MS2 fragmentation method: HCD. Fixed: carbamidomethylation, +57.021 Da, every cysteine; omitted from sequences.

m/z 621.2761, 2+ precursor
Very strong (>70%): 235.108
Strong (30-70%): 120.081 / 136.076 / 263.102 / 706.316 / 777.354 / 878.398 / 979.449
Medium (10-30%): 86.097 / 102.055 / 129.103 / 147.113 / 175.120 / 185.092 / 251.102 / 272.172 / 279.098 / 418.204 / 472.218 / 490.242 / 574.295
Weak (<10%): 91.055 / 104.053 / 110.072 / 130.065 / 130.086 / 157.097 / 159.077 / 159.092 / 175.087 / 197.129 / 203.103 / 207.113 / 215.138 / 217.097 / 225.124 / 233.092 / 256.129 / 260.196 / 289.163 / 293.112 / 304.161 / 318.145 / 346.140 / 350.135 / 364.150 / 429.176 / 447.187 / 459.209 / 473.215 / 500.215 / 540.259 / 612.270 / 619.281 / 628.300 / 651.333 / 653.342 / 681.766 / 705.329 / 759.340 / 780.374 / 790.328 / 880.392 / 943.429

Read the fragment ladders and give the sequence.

The neutral mass is 1240.538 Da for the 2+ precursor at m/z 621.2761.

Reading from the C-terminal end, the y series starts at water plus a proton (19.018):
y1 175.120: +156.102 = R
y2 304.161: +129.041 = E
y3 490.242: +186.081 = W
y4 619.281: +129.039 = E
y5 706.316: +87.035 = S
y6 777.354: +71.038 = A
y7 878.398: +101.044 = T
y8 979.449: +101.051 = T
Interval from the last y ion to the full peptide (MH+): 262.10 = a gap that fits D + F, or M + M (order open)

From a start of one proton (1.007), the b ions read from the N-terminal end:
b2 263.102: +262.095 = a gap that fits D + F, or M + M (order open)
b3 364.150: +101.048 = T

These steps get as far as [262.095]TTASEWER, leaving the gaps open.

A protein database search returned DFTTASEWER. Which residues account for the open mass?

262.095: DF, 262.095 by calculation
The whole peptide comes to 1240.536 Da, against 1240.538 measured.

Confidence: confident, 99%
Ions assigned: 235.108: a(2); 706.316: y(5); 777.354: y(6); 120.081: imm F; 263.102: b(2); 878.398: y(7); 979.449: y(8); 175.120: y(1); 185.092: int. TT-H2O; 490.242: y(3); 102.055: imm E; 447.187: b(4)-H2O; 619.281: y(4); 473.215: y(3)-NH3; 346.140: b(3)-H2O; 364.150: b(3); 203.103: int. TT; 159.092: imm W; 304.161: y(2); 759.340: y(6)-H2O; 612.270: precursor-H2O++; 159.077: int. AS